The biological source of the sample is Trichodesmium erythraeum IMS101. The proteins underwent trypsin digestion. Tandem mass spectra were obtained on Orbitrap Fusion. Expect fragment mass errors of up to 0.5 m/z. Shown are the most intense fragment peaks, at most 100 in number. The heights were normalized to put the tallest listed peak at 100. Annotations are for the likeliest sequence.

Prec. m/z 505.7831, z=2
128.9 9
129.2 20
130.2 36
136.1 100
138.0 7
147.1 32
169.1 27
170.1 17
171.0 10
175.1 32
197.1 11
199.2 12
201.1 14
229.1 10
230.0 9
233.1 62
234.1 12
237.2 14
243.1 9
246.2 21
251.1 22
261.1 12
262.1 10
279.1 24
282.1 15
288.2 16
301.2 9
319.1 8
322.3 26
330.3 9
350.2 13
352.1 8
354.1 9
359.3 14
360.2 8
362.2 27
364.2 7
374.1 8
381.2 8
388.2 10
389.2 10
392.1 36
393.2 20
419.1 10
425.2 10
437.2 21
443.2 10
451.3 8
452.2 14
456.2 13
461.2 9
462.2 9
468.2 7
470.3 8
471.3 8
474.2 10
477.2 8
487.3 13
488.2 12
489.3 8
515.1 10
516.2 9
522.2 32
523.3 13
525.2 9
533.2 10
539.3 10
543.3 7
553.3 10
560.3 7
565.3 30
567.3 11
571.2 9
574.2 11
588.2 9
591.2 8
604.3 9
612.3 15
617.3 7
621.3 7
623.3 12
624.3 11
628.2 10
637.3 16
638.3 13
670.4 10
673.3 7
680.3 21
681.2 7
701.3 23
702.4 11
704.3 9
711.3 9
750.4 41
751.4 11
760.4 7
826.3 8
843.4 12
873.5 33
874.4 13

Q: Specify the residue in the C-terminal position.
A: K (lysine).

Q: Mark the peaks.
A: {"136.1": "imm(Y)", "233.1": "a(2)", "750.4": "y(6)", "147.1": "y(1)", "522.2": "y(4)", "246.2": "y(2)", "637.3": "y(5)", "359.3": "y(3)", "523.3": "y(4) iso1", "261.1": "b(2)", "751.4": "y(6) iso1", "243.1": "b(2)-H2O", "374.1": "b(3)", "319.1": "y(5)++"}

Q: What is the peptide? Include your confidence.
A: M[Oxidation]ILDYLVK
Est. probability: 0.99

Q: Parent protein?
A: Uncharacterized protein (Tery_3152, Q10ZP2), residues 1 to 8.

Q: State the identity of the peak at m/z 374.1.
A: m/z 374.1 is identified as b(3), representing the first 3 residues (MIL), charge 1+.

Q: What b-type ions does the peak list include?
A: b2 and b3.